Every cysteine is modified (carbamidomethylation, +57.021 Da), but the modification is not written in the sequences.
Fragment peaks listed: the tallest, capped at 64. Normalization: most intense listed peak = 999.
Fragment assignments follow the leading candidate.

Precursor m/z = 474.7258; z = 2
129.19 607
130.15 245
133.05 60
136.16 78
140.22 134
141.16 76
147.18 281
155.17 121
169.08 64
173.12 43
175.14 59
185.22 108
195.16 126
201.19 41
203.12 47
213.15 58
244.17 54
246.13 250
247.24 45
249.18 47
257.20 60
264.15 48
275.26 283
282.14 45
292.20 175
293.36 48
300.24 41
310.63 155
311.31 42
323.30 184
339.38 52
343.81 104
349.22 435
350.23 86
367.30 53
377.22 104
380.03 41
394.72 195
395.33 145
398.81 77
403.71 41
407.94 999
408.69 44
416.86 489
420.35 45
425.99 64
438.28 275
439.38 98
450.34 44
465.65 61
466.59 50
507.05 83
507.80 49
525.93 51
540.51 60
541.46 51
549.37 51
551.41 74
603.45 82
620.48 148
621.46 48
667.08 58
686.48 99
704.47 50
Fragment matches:
y1+ +K 147.18
y2+ +P 244.17
y1-H2O+ 129.19
y6-H3PO4+ 620.48
b2-H2O+ 213.15
b7-H3PO4+ 704.47
a2+ 203.12
a3+ 300.24
Suggested sequence: ETPS[+79.9663]PLPK 65%; or ET[+79.9663]PSPLPK 25%; or something else 10%
Observed mass: 947.437 Da

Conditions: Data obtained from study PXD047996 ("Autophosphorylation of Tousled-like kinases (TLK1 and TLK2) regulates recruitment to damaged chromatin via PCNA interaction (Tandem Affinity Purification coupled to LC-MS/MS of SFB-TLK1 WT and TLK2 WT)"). The origin of the sample is Homo sapiens. The study asks how Tousled-like kinases TLK1 and TLK2 are recruited to damaged chromatin. This dataset holds tandem affinity purification mass spectrometry of tagged wild-type TLK1 and TLK2 expressed in HEK293T cells to identify their interaction partners. Sample conditions: strain: HEK293T; material: cell lysate, soluble fraction; genotype: overexpression of SFB-tagged TLK1 wild type; treatment: bait SFB-TLK1; time: 24 hours after transfection; medium: DMEM with 10% fetal bovine serum; extract: tandem affinity purification (streptavidin, S-protein). Instrument = Orbitrap Fusion. MS2 resolution: low (0.5 m/z tolerance).